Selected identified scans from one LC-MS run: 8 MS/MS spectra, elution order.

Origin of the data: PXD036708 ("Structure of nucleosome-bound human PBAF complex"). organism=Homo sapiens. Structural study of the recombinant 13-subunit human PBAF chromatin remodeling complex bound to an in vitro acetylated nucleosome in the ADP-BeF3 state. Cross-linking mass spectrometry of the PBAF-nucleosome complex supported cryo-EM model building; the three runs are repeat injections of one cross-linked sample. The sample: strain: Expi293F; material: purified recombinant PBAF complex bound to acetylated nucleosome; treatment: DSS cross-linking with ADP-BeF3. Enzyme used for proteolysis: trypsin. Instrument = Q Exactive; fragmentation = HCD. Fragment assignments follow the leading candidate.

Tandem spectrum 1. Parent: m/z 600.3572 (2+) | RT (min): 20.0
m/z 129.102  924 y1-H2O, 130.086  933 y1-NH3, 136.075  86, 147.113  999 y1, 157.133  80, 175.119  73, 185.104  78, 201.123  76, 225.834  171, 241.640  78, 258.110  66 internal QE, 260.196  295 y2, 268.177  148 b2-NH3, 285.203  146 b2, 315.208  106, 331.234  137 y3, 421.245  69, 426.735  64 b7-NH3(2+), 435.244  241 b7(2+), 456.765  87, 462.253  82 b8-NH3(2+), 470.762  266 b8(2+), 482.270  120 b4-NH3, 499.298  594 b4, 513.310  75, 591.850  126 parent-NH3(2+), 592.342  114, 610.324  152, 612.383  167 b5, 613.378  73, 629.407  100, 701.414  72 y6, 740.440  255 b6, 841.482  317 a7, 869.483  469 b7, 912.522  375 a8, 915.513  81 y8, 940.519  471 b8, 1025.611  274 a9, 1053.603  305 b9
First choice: KRVDIQEALK (prob. 0.99)

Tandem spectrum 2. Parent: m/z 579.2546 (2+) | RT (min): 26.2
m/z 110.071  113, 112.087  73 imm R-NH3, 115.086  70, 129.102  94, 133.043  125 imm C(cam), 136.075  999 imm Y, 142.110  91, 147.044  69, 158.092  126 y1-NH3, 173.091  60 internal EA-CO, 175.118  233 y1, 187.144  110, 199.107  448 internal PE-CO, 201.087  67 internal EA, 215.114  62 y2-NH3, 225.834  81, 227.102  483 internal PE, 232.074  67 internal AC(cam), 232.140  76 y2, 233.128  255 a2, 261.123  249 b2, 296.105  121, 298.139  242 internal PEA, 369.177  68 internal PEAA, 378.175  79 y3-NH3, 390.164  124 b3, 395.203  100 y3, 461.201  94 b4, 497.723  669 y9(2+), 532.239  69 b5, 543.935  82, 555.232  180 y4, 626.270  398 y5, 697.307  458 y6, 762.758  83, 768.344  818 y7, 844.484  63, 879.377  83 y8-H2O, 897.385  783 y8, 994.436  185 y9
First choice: YPEAAAC(cam)YGR (prob. 0.99)

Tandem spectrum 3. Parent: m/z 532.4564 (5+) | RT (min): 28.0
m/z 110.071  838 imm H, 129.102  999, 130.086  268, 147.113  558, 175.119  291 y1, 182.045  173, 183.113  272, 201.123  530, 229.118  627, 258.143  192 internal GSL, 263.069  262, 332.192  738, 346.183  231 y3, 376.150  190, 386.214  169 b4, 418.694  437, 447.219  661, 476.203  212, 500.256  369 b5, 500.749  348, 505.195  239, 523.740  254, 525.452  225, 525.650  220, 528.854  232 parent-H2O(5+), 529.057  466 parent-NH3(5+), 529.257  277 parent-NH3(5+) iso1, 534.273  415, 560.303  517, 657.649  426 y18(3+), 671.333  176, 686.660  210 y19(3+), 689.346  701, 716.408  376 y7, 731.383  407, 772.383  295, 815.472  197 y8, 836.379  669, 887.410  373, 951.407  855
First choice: RGATNTSNGDTKENEMHVGSLLNGR (prob. 0.90)
Further peaks fit a co-eluting peptide: LDM(ox)EIDGQK, 2+, precursor 532.75. Ions: 147.113 y1, 229.118 b2, 332.192 y3, 376.150 b3, 447.219 y4, 505.195 b4, 560.303 y5, 689.346 y6, 836.379 y7, 951.407 y8

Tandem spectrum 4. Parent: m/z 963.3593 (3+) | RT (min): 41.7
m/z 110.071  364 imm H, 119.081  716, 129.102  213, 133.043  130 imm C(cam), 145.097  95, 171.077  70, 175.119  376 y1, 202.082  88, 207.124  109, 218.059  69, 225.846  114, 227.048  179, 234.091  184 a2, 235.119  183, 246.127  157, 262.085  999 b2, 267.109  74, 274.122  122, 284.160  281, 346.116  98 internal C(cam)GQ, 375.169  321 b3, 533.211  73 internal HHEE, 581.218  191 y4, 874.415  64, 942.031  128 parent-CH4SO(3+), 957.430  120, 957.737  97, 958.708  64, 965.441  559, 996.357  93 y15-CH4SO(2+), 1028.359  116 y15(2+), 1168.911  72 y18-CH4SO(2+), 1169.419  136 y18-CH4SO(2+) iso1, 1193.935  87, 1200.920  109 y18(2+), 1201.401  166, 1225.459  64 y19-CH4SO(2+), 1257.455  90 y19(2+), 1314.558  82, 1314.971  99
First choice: TC(cam)IIC(cam)GQPHHEEEM(ox)M(ox)FC(cam)DMC(cam)DR (prob. 0.85)

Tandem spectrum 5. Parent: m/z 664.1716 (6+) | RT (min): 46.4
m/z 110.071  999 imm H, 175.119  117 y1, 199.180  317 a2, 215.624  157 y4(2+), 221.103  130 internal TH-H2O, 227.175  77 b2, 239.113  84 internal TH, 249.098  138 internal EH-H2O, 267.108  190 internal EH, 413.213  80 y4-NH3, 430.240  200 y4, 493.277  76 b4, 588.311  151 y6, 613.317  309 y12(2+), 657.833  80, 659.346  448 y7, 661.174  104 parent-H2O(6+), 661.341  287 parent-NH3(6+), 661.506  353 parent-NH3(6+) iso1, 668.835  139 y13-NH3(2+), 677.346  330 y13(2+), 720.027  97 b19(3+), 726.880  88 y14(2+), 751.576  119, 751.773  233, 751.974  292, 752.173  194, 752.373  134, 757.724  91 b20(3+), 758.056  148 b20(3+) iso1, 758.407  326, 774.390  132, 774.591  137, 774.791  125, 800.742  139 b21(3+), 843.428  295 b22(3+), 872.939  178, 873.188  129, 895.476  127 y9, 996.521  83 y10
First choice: LIEHPSSSHQM(ox)LSEIRPQAIEQVQTQTHVASAPASR (prob. 0.90)

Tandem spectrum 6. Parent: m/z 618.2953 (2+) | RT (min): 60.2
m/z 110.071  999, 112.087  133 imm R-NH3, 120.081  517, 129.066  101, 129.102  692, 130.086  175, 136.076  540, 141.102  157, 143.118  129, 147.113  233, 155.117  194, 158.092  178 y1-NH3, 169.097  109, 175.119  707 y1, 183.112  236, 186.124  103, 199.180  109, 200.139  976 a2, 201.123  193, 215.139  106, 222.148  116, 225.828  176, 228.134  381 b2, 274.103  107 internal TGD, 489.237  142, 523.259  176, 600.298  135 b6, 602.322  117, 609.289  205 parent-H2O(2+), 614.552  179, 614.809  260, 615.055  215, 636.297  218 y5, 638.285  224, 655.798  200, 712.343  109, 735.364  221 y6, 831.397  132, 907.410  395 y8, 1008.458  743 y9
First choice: NLTGDVC(cam)AVMR (prob. 0.99)

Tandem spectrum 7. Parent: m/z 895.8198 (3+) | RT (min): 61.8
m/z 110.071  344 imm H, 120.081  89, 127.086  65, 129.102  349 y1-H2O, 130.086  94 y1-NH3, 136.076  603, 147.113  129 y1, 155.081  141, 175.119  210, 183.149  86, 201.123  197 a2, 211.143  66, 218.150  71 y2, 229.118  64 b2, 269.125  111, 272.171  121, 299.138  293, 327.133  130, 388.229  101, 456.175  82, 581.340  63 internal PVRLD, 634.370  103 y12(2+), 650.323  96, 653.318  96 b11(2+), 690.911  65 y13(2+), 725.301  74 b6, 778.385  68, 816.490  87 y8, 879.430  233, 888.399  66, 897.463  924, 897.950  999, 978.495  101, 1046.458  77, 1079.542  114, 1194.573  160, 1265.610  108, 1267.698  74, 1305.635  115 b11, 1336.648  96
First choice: DLQC(cam)HAPVRLDLPPEKPLTSSLAK (prob. 0.90)
Further peaks fit a co-eluting peptide: YYEAADTVTQFDNVR, 2+, precursor 896.41. Ions: 175.119 y1, 327.133 b2, 388.229 y3, 456.175 b3, 650.323 y5, 778.385 y6, 879.430 y7, 978.495 y8, 1079.542 y9, 1194.573 y10, 1265.610 y11, 1336.648 y12

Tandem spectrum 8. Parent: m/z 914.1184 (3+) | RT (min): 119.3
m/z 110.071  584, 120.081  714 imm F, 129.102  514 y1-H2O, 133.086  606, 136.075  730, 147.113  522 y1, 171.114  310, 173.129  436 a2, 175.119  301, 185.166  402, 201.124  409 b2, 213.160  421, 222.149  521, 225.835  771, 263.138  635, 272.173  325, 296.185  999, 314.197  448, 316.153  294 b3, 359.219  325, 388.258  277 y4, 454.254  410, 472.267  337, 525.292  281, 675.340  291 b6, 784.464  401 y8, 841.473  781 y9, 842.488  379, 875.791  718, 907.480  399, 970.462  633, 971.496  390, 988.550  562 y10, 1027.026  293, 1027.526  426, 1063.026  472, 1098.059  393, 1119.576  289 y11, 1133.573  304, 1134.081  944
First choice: SIDM(ox)LVC(cam)LVSMDIQMFGPDALAAVK (prob. 0.85)